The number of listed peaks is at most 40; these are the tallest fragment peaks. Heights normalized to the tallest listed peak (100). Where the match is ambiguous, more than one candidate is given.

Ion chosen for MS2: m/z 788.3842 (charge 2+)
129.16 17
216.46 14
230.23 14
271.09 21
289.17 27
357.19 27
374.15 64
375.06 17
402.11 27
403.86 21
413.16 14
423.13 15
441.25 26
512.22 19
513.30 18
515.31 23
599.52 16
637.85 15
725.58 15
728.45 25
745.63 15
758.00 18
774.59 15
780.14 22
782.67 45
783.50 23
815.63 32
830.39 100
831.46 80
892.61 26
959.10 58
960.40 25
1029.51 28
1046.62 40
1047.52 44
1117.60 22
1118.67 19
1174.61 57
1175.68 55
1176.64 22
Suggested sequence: SGSGIGASEPEIAASSR
Estimated probability: 0.90
Lower-ranked matches: -
Calculated mass: 1574.7536 Da; Precursor mass error: +0.1 ppm; Explained intensity: 40%; Bonds covered: 5 of 16
Fragment matches:
129.16 17 n/a
216.46 14 n/a
230.23 14 n/a
271.09 21 b4-18
289.17 27 b4
357.19 27 n/a
374.15 64 a5
375.06 17 n/a
402.11 27 b5
403.86 21 n/a
413.16 14 n/a
423.13 15 n/a
441.25 26 b6-18
512.22 19 b7-18
513.30 18 n/a
515.31 23 n/a
599.52 16 n/a
637.85 15 n/a
725.58 15 n/a
728.45 25 b9-18
745.63 15 n/a
758.00 18 n/a
774.59 15 n/a
780.14 22 n/a
782.67 45 n/a
783.50 23 n/a
815.63 32 n/a
830.39 100 y8
831.46 80 n/a
892.61 26 n/a
959.10 58 n/a
960.40 25 n/a
1029.51 28 y10-17
1046.62 40 y10
1047.52 44 n/a
1117.60 22 y11
1118.67 19 y11 isotope
1174.61 57 y12
1175.68 55 n/a
1176.64 22 n/a

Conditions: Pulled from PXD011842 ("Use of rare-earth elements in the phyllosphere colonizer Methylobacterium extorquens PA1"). Taxon: Methylorubrum extorquens PA1. Conditions of this sample: strain: PA1; material: bacterial cells; setting: in planta (Arabidopsis thaliana phyllosphere). Protease used: trypsin. Acquired on Orbitrap Fusion with HCD. The fragment scans are low resolution (about ±0.5 m/z).